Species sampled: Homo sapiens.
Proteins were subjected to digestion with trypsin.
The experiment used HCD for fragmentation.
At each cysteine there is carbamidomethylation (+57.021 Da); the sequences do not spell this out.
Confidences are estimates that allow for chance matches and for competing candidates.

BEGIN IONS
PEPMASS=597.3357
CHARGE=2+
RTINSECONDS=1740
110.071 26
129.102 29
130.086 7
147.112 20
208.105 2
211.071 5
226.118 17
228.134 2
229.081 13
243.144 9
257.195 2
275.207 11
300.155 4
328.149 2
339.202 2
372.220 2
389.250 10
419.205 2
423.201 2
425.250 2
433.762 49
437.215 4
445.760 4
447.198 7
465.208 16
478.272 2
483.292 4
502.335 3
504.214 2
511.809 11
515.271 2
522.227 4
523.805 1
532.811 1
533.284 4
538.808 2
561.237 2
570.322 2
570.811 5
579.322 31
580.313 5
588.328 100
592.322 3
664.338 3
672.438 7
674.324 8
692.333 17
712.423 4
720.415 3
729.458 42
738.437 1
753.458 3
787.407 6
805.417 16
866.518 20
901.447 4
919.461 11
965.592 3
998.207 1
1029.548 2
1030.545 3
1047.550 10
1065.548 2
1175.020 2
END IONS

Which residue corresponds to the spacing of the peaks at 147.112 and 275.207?
Peak-to-peak difference 128.095; matches lysine (K), residue mass 128.095.

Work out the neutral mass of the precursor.
Applying (m/z − 1.00728) × 2 yields 1192.657 Da.

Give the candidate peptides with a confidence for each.
[+42.0106]-EGVHGGLINKK [99%]

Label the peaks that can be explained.
mz,ion
110.071,imm H
129.102,y1-18
130.086,y1-17
147.112,y1
211.071,b2-18
228.134,internal-IN
229.081,b2
243.144,internal-NK
257.195,y2-18
275.207,y2
300.155,a3
328.149,b3
372.220,y3-17
389.250,y3
425.250,y8-17^2+
433.762,y8^2+
437.215,a4
447.198,b4-18
465.208,b4
483.292,y9^2+
502.335,y4
504.214,b5-18
511.809,y10^2+
515.271,b10-18^2+
522.227,b5
561.237,b6-18
588.328,precursor-18^2+
664.338,a7
672.438,y6
674.324,b7-18
692.333,b7
729.458,y7
787.407,b8-18
805.417,b8
866.518,y8
901.447,b9-18
919.461,b9
965.592,y9
1029.548,b10-18
1047.550,b10

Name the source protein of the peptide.
Profilin-1 (PFN1, P07737), residues 117 to 127.

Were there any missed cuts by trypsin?
Uncut after K10; total 1.

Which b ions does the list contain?
b2, b3, b4, b5, b7, b8, b9 and b10.